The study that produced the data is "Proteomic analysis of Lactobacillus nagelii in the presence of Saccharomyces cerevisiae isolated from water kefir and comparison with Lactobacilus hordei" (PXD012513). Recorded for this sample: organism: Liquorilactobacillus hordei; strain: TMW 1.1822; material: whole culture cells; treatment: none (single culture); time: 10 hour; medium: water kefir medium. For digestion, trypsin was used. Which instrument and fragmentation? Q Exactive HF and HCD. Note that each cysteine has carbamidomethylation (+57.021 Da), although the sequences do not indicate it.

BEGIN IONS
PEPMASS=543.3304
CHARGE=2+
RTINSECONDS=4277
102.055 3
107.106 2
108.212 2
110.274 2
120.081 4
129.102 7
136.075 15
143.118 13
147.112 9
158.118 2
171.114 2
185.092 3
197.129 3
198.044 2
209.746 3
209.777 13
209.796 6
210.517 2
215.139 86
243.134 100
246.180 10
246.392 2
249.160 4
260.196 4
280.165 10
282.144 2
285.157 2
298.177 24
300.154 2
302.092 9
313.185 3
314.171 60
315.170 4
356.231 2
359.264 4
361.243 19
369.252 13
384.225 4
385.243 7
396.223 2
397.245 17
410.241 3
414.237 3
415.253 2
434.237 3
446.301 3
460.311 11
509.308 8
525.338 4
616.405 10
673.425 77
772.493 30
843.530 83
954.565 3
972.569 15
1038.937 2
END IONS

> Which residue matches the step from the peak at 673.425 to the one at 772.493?
The spacing of 99.068 matches valine (V), whose residue mass is 99.068.

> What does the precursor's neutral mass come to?
From (m/z − 1.00728) × 2 we get 1084.646 Da.

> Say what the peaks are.
y1 = 147.112 | y2 = 260.196 | y3 = 361.243 | y4 = 460.311 | y6 = 616.405 | y7 = 673.425 | y8 = 772.493 | y9 = 843.530 | y10 = 972.569 | b2 = 243.134 | b3 = 314.171 | y1-18 = 129.102 | y10-18 = 954.565 | a2 = 215.139 | internal AV-28 = 143.118 | internal AV = 171.114 | internal EAV-18 = 282.144 | internal AVGG = 285.157 | internal EAV = 300.154 | internal VGGV = 313.185 | imm(E) = 102.055

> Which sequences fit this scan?
LEAVGGVVTLK [high, 99%]

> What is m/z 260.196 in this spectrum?
m/z 260.196 is due to y2, that is, the last 2 residues (LK), charge 1+.